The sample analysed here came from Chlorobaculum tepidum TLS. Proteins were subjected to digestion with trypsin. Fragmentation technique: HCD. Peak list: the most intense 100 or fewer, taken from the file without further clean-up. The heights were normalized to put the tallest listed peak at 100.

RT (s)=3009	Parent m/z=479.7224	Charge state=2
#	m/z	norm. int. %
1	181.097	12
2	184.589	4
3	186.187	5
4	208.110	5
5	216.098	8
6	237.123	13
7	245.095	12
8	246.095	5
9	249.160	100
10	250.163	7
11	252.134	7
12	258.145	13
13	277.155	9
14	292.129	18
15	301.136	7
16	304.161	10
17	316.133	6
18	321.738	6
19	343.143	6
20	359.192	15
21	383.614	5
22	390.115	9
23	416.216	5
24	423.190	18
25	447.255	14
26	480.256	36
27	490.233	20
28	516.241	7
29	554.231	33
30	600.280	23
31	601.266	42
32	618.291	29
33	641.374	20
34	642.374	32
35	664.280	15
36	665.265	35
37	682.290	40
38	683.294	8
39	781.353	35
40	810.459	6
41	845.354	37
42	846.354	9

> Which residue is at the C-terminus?
Lysine, written K.

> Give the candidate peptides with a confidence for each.
LYQMM(ox)EK (0.95)

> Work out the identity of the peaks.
{"249.16": "a2", "250.16": "a2 M+1", "258.15": "y2-H2O", "277.16": "b2", "292.13": "int YQ", "359.19": "y3-CH4SO", "423.19": "y3", "490.23": "y4-CH4SO", "554.23": "y4", "618.29": "y5-CH4SO", "664.28": "y5-H2O", "665.27": "y5-NH3", "682.29": "y5", "683.29": "y5 M+1", "781.35": "y6-CH4SO", "845.35": "y6", "846.35": "y6 M+1"}